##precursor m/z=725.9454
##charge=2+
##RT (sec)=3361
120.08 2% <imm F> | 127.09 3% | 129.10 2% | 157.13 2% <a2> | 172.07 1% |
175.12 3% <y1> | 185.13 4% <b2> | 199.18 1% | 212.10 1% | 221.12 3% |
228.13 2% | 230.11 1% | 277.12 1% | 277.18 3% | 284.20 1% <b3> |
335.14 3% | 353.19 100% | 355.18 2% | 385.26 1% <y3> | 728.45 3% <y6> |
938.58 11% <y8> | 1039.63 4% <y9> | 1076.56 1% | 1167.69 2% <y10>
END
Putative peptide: ALVQTPLPVFPLR (prob. 0.99)
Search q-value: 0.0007 | Measured neutral mass: 1449.876 Da | Order taken from the database: A1-L2, P6-L7, P8-F10, P11-L12

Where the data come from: The sample was prepared from Candidatus Nitrospira inopinata. Proteolytic enzyme: trypsin. Instrument: Q Exactive HF, HCD.